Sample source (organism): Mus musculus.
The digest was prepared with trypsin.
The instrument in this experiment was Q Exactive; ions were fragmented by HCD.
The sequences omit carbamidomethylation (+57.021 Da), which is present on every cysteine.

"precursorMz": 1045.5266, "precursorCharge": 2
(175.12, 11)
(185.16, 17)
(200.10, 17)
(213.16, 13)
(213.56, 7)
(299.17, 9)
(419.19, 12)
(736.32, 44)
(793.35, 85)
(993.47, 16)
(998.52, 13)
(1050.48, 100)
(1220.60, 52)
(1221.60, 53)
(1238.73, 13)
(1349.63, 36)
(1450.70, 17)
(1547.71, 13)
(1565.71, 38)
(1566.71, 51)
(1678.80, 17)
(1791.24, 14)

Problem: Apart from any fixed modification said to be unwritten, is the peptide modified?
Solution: No.

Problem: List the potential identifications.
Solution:
- LVAQLDTEGIGSLGPGYEDR	99%

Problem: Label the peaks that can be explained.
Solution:
- 175.12: y1
- 419.19: y3
- 736.32: y6
- 793.35: y7
- 993.47: y9
- 1050.48: y10
- 1220.60: y12
- 1349.63: y13
- 1450.70: y14
- 1565.71: y15
- 1678.80: y16
- 213.16: b2
- 1547.71: y15-H2O
- 185.16: a2
- 200.10: int AQ
- 299.17: int VAQ
- 1221.60: y12 M+1
- 1566.71: y15 M+1

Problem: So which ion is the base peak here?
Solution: For m/z 1050.48, the assignment is y10: the last 10 residues (GSLGPGYEDR), charge 1+.

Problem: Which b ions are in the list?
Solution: b2.